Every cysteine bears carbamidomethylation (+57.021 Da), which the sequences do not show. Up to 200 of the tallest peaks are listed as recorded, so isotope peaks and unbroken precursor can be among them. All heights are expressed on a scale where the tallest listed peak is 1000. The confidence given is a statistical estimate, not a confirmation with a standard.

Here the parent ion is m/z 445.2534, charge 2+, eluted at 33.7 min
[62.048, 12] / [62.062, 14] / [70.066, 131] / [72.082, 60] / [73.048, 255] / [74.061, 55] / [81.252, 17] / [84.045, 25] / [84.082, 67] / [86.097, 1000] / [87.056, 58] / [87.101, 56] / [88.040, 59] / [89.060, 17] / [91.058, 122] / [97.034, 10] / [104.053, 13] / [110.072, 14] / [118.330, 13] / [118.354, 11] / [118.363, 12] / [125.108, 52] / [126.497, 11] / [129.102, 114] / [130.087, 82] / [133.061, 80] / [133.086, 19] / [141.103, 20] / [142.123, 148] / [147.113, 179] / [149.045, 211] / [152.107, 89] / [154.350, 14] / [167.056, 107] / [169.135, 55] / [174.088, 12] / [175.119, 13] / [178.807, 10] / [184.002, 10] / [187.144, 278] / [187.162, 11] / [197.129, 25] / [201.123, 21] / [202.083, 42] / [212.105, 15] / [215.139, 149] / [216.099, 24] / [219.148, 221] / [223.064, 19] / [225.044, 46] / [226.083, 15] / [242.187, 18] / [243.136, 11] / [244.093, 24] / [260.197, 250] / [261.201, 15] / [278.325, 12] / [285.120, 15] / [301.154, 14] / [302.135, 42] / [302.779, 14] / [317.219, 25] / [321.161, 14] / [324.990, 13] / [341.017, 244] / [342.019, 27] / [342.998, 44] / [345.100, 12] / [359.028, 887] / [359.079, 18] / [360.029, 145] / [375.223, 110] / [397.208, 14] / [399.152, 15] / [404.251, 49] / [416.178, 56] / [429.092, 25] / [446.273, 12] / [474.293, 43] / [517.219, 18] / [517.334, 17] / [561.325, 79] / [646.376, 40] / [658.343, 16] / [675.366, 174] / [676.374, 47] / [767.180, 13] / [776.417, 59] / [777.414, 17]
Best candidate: LTNSVDLK 99%
PTMs: none
Explained intensity: 46%
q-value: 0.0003
Observed mass: 888.492 Da
Order taken from the database: none
Fragment ions:
147.113 y1
260.197 y2
375.223 y3
474.293 y4
561.325 y5
675.366 y6
776.417 y7
215.139 b2
129.102 y1-H2O
130.087 y1-NH3
242.187 y2-H2O
658.343 y6-NH3
197.129 b2-H2O
187.144 a2
302.135 int(SVD)
416.178 int(NSVD)
72.082 immonium V
74.061 immonium T
84.082 immonium K-NH3
86.097 immonium L/I
87.056 immonium N
88.040 immonium D
87.101 immonium L/I isotope
261.201 y2 isotope
676.374 y6 isotope
777.414 y7 isotope

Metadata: The origin of the sample is Drosophila melanogaster. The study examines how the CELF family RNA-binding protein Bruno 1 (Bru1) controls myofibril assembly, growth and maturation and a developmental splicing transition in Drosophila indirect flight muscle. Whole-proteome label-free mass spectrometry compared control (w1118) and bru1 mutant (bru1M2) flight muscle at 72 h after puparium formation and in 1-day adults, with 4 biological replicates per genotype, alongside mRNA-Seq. The sample: material: flight muscle. Proteins were proteolysed with trypsin. Spectra from Q Exactive HF, fragmentation method HCD.